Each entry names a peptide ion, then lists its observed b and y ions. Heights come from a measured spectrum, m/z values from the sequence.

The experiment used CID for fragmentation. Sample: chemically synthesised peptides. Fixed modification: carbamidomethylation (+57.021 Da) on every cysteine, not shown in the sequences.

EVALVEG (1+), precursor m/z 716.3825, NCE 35
229.118/3 b2
300.155/7 b3
304.150/2 y3
413.239/39 b4
417.234/4 y4
488.271/8 y5
512.308/100 b5
641.350/84 b6

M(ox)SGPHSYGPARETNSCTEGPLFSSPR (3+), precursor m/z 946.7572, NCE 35
359.204/1 y3
446.236/2 y4
501.211/1 b10++
526.208/3 b5
579.261/2 b11++
593.304/4 y5
613.240/3 b6
643.783/2 b12++
669.311/1 y12++
694.307/4 b13++
706.388/2 y6
726.333/2 y13++
751.328/3 b14++
776.303/4 b7
776.857/3 y14++
794.844/3 b15++
803.441/12 y7
833.325/7 b8
841.378/2 y15++
860.462/22 y8
874.859/14 b16++
919.429/40 y16++
925.383/100 b17++
930.377/5 b9
989.505/13 y9
1001.415/2 b10
1003.473/13 y18++
1018.415/5 b19++
1031.984/34 y19++
1090.553/7 y10
1113.516/24 y20++
1123.484/2 b21++
1157.516/39 b11
1197.018/2 b22++
1225.561/6 y22++
1240.534/2 b23++
1250.583/4 y11
1274.088/7 y23++
1284.050/3 b24++
1302.598/5 y24++
1332.576/1 b25++
1337.615/4 y12
1346.114/3 y25++
1451.658/2 y13
1552.706/1 y14

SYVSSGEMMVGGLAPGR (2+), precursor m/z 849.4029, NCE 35
251.103/1 b2
329.193/96 y3
350.171/2 b3
400.230/65 y4
437.203/2 b4
513.314/10 y5
524.235/1 b5
570.336/31 y6
581.257/2 b6
627.357/80 y7
631.305/2 y13++
674.821/10 y14++
710.299/6 b7
724.355/13 y15++
726.426/35 y8
805.887/16 y16++
841.340/13 b8
857.466/18 y9
972.380/16 b9
988.507/19 y10
1071.448/36 b10
1117.549/7 y11
1128.470/16 b11
1174.571/12 y12
1185.491/6 b12
1261.603/9 y13
1298.576/48 b13
1348.635/12 y14
1369.613/100 b14
1447.703/1 y15
1466.665/1 b15
1523.687/1 b16

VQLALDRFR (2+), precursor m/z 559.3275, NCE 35
175.119/11 y1
228.134/31 b2
297.161/2 y4++
322.187/21 y2
341.218/18 b3
353.703/2 y5++
389.222/8 y6++
398.737/1 b7++
412.255/9 b4
445.764/58 y7++
472.272/5 b8++
478.288/100 y3
509.793/14 y8++
525.340/8 b5
593.315/6 y4
640.366/21 b6
706.399/4 y5
777.437/10 y6
796.468/10 b7
890.521/31 y7
943.536/19 b8

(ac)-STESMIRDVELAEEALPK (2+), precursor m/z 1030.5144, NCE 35
357.250/4 y3
360.140/1 b3
428.287/6 y4
447.172/2 b4
500.271/3 y9++
531.250/8 b9++
557.329/6 y5
578.213/6 b5
595.772/21 b10++
652.314/25 b11++
686.372/5 y6
687.832/18 b12++
691.297/5 b6
752.353/3 b13++
757.409/6 y7
807.432/1 y14++
816.875/2 b14++
847.398/12 b7
850.948/18 y15++
852.393/1 b15++
870.493/8 y8
962.425/21 b8
965.993/1 y17++
999.536/4 y9
1061.493/31 b9
1098.604/7 y10
1190.536/74 b10
1213.631/4 y11
1303.620/44 b11
1369.732/1 y12
1374.657/32 b12
1503.700/16 b13
1632.742/15 b14
1703.779/24 b15
1816.863/100 b16

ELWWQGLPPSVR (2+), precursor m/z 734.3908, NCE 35
429.213/3 b3
458.272/2 y4
555.325/100 y5
613.327/5 y10++
615.293/3 b4
668.409/3 y6
725.430/18 y7
743.351/2 b5
800.373/5 b6
853.489/8 y8
913.457/59 b7
1010.509/1 b8
1039.568/6 y9
1293.663/1 b11

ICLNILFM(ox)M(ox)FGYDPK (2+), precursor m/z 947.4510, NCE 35
274.122/3 b2
359.193/21 y3
387.206/5 b3
437.194/2 y7++
501.249/21 b4
522.256/11 y4
579.277/22 y5
614.333/35 b5
726.346/16 y6
727.417/29 b6
754.352/1 y12++
810.894/23 y13++
873.381/21 y7
874.486/21 b7
890.909/12 y14++
1020.417/37 y8
1021.521/28 b8
1167.485/86 y9
1168.556/63 b9
1280.569/91 y10
1315.625/13 b10
1372.646/13 b11
1393.653/18 y11
1507.696/15 y12
1535.709/47 b12
1620.780/9 y13
1650.736/100 b13

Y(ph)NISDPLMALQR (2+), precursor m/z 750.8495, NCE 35
303.178/8 y2
358.080/23 b2
416.262/22 y3
471.164/47 b3
472.255/5 y8++
487.299/42 y4
558.196/15 b4
572.313/4 y10++
618.339/21 y5
629.335/3 y11++
673.223/27 b5
731.423/4 y6
770.276/1 b6
828.476/100 y7
883.360/14 b7
943.503/37 y8
1014.400/30 b8
1030.535/72 y9
1085.437/22 b9
1143.619/11 y10
1198.521/14 b10
1326.580/8 b11

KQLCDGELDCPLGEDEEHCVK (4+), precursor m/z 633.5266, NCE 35
257.161/1 b2
351.666/1 b6++
370.245/5 b3
416.187/12 b7++
438.199/12 y11+++
458.695/9 y7++
472.729/17 b8++
491.543/13 y12+++
530.276/47 b4
551.727/8 y9++
567.580/53 y14+++
608.269/3 y10++
610.258/13 b10++
610.594/15 y15+++
645.302/3 b5
656.796/77 y11++
658.784/2 b11++
667.944/2 y17+++
672.313/1 y5
702.324/4 b6
715.326/4 b12++
721.287/4 y18+++
736.811/48 y12++
758.982/2 y19+++
794.324/100 y13++
795.665/33 b20+++
831.367/25 b7
850.866/52 y14++
865.872/3 b15++
915.388/4 y15++
916.383/2 y7
943.898/1 y16++
944.451/8 b8
1059.478/3 b9
1219.508/1 b10

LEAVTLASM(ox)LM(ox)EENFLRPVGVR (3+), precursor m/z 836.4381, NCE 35
243.134/4 b2
314.171/8 b3
398.761/1 y7++
413.239/5 b4
472.295/2 y8++
514.287/4 b5
527.330/5 y5
529.317/4 y9++
593.838/2 y10++
627.371/9 b6
658.359/4 y11++
698.408/8 b7
731.877/8 y12++
785.440/2 b8
788.419/11 y13++
861.937/13 y14++
905.453/59 y15++
932.476/5 b9
940.971/77 y16++
990.992/2 b17++
997.514/34 y17++
1039.518/5 b18++
1045.560/1 b10
1048.037/100 y18++
1089.053/1 b19++
1097.572/15 y19++
1133.090/37 y20++
1192.595/1 b11
1197.611/3 y21++

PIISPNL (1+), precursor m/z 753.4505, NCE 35
246.145/7 y2
324.228/8 b3
343.198/100 y3
411.260/55 b4
430.230/73 y4
508.313/9 b5
543.314/14 y5
622.356/20 b6
656.398/2 y6